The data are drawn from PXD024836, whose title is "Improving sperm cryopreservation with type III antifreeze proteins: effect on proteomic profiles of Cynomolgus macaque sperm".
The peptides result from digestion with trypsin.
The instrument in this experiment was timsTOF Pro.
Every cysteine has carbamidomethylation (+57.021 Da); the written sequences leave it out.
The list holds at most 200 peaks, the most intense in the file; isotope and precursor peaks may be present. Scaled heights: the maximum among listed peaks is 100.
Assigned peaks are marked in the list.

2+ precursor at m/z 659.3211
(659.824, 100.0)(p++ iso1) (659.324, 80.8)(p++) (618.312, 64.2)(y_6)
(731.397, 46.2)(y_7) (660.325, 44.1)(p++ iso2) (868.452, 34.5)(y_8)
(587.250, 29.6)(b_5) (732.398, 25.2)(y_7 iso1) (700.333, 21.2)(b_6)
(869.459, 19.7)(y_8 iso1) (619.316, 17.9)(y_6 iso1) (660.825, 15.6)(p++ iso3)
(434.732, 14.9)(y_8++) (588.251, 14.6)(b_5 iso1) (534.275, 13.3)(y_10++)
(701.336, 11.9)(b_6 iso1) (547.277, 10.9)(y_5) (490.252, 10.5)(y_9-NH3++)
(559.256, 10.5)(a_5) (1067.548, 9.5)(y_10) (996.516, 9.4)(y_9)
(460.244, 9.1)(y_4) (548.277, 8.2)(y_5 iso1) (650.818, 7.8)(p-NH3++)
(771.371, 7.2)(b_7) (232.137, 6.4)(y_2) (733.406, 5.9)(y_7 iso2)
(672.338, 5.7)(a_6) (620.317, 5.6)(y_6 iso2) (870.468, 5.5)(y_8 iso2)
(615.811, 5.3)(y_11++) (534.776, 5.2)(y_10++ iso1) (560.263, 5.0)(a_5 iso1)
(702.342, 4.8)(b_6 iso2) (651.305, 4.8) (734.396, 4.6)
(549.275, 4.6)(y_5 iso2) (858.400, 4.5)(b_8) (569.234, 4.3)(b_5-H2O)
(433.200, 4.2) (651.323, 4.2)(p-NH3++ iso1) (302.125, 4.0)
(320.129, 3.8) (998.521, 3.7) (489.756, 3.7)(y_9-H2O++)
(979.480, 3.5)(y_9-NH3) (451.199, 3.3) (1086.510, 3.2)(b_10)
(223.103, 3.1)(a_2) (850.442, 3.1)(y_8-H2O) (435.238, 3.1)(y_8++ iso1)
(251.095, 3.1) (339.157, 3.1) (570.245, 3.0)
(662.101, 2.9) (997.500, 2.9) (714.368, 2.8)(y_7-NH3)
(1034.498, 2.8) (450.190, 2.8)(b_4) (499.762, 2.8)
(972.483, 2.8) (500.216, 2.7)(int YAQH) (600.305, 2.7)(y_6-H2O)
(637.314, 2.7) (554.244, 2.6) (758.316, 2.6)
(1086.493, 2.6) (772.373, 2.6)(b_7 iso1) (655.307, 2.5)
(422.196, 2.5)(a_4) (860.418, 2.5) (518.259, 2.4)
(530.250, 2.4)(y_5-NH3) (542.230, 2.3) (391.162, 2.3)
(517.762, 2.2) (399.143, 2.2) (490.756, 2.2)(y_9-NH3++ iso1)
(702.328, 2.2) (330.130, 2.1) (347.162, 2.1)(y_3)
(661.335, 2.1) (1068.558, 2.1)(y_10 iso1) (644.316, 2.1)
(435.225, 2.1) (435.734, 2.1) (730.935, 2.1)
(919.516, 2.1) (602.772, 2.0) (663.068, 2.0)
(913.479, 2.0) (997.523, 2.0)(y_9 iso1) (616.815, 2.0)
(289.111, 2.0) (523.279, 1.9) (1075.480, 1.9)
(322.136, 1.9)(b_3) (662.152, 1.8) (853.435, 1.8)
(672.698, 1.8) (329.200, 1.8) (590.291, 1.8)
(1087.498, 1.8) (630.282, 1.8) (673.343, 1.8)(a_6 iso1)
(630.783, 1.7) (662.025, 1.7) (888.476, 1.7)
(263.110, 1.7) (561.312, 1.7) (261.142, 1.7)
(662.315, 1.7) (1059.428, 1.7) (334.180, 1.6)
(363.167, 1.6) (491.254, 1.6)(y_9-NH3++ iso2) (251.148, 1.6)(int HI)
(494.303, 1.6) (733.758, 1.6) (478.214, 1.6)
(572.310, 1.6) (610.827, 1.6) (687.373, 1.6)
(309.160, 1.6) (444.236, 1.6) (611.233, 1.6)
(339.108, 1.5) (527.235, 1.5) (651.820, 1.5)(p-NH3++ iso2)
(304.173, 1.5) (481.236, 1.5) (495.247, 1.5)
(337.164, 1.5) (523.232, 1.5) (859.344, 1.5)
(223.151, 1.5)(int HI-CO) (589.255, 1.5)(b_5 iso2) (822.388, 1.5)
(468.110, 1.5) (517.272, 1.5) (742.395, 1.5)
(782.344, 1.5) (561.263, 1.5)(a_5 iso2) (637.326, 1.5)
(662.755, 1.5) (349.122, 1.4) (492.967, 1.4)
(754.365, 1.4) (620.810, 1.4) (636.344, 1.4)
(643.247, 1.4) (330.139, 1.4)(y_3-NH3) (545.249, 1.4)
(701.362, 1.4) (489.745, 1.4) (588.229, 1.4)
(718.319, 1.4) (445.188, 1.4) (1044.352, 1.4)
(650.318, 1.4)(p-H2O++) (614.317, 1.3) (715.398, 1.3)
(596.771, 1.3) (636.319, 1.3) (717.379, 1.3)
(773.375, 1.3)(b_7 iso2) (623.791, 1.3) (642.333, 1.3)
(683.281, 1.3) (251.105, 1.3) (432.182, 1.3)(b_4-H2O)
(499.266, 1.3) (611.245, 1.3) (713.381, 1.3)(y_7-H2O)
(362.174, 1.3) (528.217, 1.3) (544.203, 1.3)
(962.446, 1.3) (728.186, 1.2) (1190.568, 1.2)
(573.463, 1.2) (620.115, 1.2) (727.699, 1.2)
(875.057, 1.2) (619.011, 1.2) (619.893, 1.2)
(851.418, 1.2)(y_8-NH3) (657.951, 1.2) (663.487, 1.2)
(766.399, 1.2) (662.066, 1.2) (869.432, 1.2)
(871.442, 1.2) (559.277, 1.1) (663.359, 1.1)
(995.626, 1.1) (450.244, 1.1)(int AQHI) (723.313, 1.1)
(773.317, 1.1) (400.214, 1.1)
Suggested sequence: SYAQHIASIDGR 0.99
Mods: none; Formula: C56H88N18O19; Monoisotopic mass: 1316.6473 Da; Cleavages seen: 10 of 11; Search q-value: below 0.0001; Precursor neutral mass: 1316.628 Da; Order taken from the database: G11-R12